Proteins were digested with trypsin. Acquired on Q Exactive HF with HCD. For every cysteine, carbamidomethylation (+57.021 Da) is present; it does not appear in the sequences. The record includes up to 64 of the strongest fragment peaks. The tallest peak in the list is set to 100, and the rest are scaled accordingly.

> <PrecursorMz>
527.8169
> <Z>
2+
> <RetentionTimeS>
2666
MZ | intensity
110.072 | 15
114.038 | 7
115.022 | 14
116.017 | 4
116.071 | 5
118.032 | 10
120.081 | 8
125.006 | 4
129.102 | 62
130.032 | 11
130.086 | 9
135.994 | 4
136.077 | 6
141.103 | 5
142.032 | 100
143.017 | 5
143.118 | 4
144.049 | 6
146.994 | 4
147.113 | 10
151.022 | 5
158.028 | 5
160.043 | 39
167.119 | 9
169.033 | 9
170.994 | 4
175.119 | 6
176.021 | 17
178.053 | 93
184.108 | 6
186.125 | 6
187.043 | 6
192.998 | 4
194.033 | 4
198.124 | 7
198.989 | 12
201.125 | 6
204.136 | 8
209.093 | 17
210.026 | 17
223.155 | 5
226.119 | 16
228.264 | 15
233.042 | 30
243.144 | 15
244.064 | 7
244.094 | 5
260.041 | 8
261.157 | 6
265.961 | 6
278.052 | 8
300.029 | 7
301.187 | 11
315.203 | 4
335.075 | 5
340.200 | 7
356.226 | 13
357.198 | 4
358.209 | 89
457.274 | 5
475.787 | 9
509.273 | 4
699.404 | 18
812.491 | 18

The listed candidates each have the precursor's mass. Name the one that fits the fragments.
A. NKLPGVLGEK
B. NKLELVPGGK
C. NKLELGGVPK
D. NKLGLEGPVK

B, i.e. NKLELVPGGK.

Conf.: near certain
Annotation:
147.11,y1
204.14,y2
261.16,y3
358.21,y4
457.27,y5
699.40,y7
812.49,y8
243.14,b2
356.23,b3
129.10,y1-H2O
130.09,y1-NH3
186.13,y2-H2O
340.20,y4-H2O
226.12,b2-NH3